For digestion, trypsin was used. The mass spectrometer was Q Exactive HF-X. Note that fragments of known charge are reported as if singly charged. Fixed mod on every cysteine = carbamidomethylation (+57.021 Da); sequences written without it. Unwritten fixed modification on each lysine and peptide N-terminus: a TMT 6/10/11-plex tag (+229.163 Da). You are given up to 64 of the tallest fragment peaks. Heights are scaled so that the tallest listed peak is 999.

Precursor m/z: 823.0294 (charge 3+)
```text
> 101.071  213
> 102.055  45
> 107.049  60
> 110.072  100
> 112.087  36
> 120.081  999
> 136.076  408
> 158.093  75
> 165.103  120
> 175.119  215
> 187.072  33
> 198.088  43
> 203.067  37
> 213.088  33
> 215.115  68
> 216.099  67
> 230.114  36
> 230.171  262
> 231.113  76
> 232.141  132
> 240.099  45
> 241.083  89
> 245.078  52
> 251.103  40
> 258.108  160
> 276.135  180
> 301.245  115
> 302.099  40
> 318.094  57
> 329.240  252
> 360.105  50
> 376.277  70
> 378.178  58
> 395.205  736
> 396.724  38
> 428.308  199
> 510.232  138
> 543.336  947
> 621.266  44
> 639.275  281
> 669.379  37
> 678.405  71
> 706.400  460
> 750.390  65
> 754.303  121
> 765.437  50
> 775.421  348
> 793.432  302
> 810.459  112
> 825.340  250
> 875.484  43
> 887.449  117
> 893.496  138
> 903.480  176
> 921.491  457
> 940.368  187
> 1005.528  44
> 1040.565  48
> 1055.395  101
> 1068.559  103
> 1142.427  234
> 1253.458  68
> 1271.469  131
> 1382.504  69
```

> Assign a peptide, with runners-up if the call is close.
#1 VVDYSQFQESDDADEDYGR (0.99)

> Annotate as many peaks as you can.
imm. Q at 101.071 | imm. E at 102.055 | imm. R-17 at 112.087 | imm. F at 120.081 | imm. Y at 136.076 | y1-17 at 158.093 | y1 at 175.119 | internal-DA at 187.072 | internal-SQ-18 at 198.088 | internal-SD at 203.067 | y2-17 at 215.115 | internal-SQ at 216.099 | internal-QE-28 at 230.114 | cleaved tag at 230.171 | y2 at 232.141 | internal-QE-18 at 240.099 | internal-DE at 245.078 | internal-YS at 251.103 | internal-QE at 258.108 | internal-QF at 276.135 | a1 at 301.245 | internal-DDA at 302.099 | internal-SDD at 318.094 | b1 at 329.240 | internal-DED at 360.105 | y3-17 at 378.178 | y3 at 395.205 | b2 at 428.308 | y4 at 510.232 | b3 at 543.336 | y5-18 at 621.266 | y5 at 639.275 | a4 at 678.405 | b4 at 706.400 | y6 at 754.303 | a5 at 765.437 | b5-18 at 775.421 | b5 at 793.432 | y7 at 825.340 | a6 at 893.496 | b6-18 at 903.480 | b6 at 921.491 | y8 at 940.368 | a7 at 1040.565 | y9 at 1055.395 | b7 at 1068.559 | y10 at 1142.427 | y11-18 at 1253.458 | y11 at 1271.469 | y12-17 at 1382.504

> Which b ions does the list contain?
b1, b2, b3, b4, b5, b6 and b7.

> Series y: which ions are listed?
y1, y2, y3, y4, y5, y6, y7, y8, y9, y10 and y11.

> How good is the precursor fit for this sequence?
Calculated m/z 823.0293 implies an error of +0.1 ppm.

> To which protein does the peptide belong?
Nuclear ubiquitous casein and cyclin-dependent kinase substrate 1 (NUCKS1, Q9H1E3), residues 10 to 28.